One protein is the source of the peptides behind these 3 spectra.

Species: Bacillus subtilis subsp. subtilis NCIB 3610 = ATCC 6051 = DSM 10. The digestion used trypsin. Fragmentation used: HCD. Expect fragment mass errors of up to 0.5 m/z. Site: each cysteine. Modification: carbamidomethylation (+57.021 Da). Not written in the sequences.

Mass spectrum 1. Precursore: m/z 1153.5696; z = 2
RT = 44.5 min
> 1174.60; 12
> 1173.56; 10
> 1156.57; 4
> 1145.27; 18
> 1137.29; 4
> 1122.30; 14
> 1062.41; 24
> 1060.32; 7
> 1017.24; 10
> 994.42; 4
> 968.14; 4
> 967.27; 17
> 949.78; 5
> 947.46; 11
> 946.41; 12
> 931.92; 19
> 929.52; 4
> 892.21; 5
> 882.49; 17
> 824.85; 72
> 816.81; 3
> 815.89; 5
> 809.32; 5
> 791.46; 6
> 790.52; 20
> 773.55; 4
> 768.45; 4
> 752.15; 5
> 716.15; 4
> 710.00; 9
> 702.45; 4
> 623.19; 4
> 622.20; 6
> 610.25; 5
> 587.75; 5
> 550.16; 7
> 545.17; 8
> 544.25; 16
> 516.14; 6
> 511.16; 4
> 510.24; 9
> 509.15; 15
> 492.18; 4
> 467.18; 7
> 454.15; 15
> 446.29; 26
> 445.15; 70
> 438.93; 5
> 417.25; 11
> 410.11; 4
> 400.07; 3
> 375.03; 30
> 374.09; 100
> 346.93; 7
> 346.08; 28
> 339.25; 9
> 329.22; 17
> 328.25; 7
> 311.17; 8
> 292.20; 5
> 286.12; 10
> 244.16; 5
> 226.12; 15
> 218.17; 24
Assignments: 218.17: y2 +AK, 509.15: y4 +YQ, 622.20: y5 +L, 790.52: y7 +PA, 946.41: y8 +R, 1173.56: y10 +NI, 824.85: y15++, 931.92: y17++ +VD, 374.09: b3 +[Gln->pyro-Glu]-QYV, 445.15: b4 +A, 544.25: b5 +V, 716.15: b7 +DG, 492.18: y4-NH3, 929.52: y8-NH3, 1156.57: y10-NH3, 516.14: a5, 346.08: a3 or y3, 375.03: b3 M+1, 446.29: b4 M+1, 791.46: y7 M+1
Possible sequences:
1) [Gln->pyro-Glu]-QYVAVDGGMNDNIRPALYQAK, probability 99%

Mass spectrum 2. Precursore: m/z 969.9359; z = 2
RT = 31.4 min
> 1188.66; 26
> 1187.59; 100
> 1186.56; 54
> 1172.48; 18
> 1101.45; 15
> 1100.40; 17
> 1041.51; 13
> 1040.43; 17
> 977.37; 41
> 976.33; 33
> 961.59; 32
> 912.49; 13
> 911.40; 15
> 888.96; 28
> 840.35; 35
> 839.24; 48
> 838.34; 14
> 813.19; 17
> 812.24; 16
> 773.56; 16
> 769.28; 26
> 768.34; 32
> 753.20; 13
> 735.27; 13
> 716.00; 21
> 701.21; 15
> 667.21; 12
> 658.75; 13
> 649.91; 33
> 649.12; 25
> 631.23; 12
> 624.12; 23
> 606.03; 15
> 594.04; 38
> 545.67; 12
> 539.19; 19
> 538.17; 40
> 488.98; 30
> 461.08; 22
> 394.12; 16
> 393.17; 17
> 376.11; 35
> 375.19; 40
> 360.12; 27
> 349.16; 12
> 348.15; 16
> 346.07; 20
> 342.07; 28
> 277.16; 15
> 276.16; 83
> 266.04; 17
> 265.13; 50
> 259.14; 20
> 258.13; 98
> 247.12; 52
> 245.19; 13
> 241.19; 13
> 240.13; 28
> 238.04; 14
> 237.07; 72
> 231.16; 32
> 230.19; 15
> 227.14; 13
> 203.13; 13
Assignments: 276.16: y2 +EK, 375.19: y3 +V, 538.17: y4 +Y, 667.21: y5 +E, 768.34: y6 +T, 839.24: y7 +A, 976.33: y8 +H, 488.98: y8++, 1186.56: y10 +PL, 594.04: y10++, 716.00: y12++ +DE, 773.56: y13++ +D, 265.13: b2 +YT, 394.12: b3 +E, 624.12: b5 +DD, 753.20: b6 +E, 1100.40: b9 +PLH, 258.13: y2-H2O, 247.12: b2-H2O, 735.27: b6-H2O, 237.07: a2, 539.19: y4 M+1, 1101.45: b9 M+1
Possible sequences:
1) YTEDDEPLHATEYVEK, probability 99%

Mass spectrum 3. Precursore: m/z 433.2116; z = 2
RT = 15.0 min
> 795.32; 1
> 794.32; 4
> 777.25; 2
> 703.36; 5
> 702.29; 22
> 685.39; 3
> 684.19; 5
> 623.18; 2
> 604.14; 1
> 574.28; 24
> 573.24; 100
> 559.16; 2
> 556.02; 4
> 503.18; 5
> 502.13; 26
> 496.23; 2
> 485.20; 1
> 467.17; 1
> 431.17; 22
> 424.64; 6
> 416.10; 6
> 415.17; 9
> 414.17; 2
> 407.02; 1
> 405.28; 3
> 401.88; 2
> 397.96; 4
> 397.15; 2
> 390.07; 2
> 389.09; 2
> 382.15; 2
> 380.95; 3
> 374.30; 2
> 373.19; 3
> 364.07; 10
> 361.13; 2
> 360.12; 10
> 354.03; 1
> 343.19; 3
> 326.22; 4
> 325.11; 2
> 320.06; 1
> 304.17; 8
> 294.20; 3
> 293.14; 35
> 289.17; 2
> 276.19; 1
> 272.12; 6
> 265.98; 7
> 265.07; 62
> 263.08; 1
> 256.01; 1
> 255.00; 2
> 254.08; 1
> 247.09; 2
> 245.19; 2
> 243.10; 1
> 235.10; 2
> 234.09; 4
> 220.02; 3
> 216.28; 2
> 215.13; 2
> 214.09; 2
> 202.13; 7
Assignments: 289.17: y2 +NR, 360.12: y3 +A, 431.17: y4 +A, 502.13: y5 +A, 573.24: y6 +A, 702.29: y7 +E, 293.14: b2 +YE, 364.07: b3 +A, 272.12: y2-NH3, 684.19: y7-H2O, 265.07: a2, 361.13: y3 M+1, 503.18: y5 M+1, 574.28: y6 M+1, 703.36: y7 M+1
Possible sequences:
1) YEAAAANR, probability 99%

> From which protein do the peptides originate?
Diaminopimelate decarboxylase (lysA, P23630).

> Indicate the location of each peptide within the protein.
YTEDDEPLHATEYVEK (253-268), QYVAVDGGMNDNIRPALYQAK (317-337), YEAAAANR (338-345).

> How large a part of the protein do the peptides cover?
10%, that is 45 of 439 residues.